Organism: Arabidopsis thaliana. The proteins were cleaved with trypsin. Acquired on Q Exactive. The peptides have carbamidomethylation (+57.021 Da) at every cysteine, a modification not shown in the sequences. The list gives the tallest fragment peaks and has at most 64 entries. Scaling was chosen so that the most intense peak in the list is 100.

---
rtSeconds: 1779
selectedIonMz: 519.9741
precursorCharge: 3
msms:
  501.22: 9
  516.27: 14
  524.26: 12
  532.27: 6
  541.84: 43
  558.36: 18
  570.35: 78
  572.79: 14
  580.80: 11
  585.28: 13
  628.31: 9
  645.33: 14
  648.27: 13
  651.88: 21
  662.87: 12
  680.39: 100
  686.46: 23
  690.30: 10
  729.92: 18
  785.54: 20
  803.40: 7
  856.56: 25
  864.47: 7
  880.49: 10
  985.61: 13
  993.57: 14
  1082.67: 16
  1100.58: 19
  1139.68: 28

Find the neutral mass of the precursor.
It is 1556.900 Da, since (m/z − 1.00728) × 3 gives that value.

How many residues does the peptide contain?
15 residues.

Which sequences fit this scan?
VVGYGPEAVKGQLIK (confidence 99%)

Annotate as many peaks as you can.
{"541.84": "y10++", "558.36": "y5", "570.35": "y11++", "651.88": "y12++", "680.39": "y13++", "686.46": "y6", "729.92": "y14++", "785.54": "y7", "856.56": "y8", "985.61": "y9", "1082.67": "y10", "1139.68": "y11"}

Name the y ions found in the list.
y5, y6, y7, y8, y9, y10, y11, y12, y13 and y14.

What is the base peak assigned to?
The m/z 680.39 peak is y13++, meaning the last 13 residues (GYGPEAVKGQLIK), charge 2+.

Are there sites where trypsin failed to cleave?
n = 1; after K10.

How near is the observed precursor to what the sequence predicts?
The m/z calculates to 519.9715, so the error is +5.0 ppm.